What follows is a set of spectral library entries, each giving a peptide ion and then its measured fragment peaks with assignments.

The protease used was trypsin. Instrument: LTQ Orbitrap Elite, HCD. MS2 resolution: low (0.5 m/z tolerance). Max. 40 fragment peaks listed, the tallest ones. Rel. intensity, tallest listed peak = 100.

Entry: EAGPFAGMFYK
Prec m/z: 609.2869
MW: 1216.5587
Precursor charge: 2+
M/Z	Height	label
480.88	100	y8^2+
716.36	98	y6
645.38	95	y5
456.20	50
863.49	49	y7
1017.59	37	y9
155.07	36
173.10	35	a2
457.22	35
717.36	31	y6 M+1
183.07	31	b2-H2O
754.48	30
310.17	29	y2
643.40	29
484.21	28	b5-H2O
644.60	26
509.40	25	y9^2+
199.22	25
646.31	24	y5 M+1
247.03	23
147.15	23	y1
318.12	23
960.47	23	y8
989.59	21
864.42	20	y7 M+1
901.64	20
127.14	19
217.19	18
337.17	18	b4-H2O
1018.61	17	y9 M+1
201.07	17	b2
355.09	17	b4
972.62	17
683.47	17
309.18	17
612.37	16	b7-H2O
470.33	16
588.29	16	y4
227.19	15
274.15	14
//
Est. probability: 0.99

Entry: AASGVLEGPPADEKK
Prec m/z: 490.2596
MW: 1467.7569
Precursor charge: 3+
M/Z	Height	label
841.50	100	y8
687.42	78	y6
542.50	59	y10^2+
143.06	57	b2
784.44	55	y7
970.56	51	y9
244.11	46
663.87	45	y13^2+
842.48	45	y8 M+1
664.54	44
392.85	38	y7^2+
421.41	31	y8^2+
688.38	27	y6 M+1
1083.64	25	y10
971.53	25	y9 M+1
486.01	24	y9^2+
593.37	24
821.50	23
243.18	22
476.91	22	y9-H2O^2+
386.25	18	b5
785.43	18	y7 M+1
129.13	18	y1-H2O
699.58	17	y14^2+
275.24	17	y2
667.39	16	b8-H2O
147.14	16	y1
159.03	15
481.17	15
357.20	15
484.50	15	prec-H2O^3+
952.56	14	y9-H2O
706.35	14
822.44	14
131.15	14
404.28	13	y3
620.91	12
185.15	12
287.23	12	b4
590.39	12	y5
//
Est. probability: 0.99

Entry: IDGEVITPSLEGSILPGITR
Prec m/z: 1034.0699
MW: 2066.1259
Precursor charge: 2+
M/Z	Height	label
1339.86	100	y13
1340.84	75	y13 M+1
1440.92	39	y14
1441.84	33	y14 M+1
543.34	31	y5
401.15	27
514.27	20	b5
1341.85	19
415.21	19	b4
1554.97	18	y15 M+1
1553.96	17	y15
286.10	15	b3
302.15	14
913.61	14	y9
597.33	13
656.46	11	y6
615.34	9
1042.65	9	y10
1442.90	9
670.54	8	y13^2+
486.33	7	a5
484.22	7
544.37	7	y5 M+1
914.62	6	y9 M+1
498.25	6
387.20	6	a4
187.06	6
627.30	6	b6
515.16	5	b5 M+1
229.17	5	b2
1555.98	5
1396.81	5
402.22	5
769.62	5	y7
1043.62	5	y10 M+1
599.44	5	a6
721.52	5
397.22	5	b4-H2O
1242.77	5	y12
598.37	5
//
Est. probability: 0.99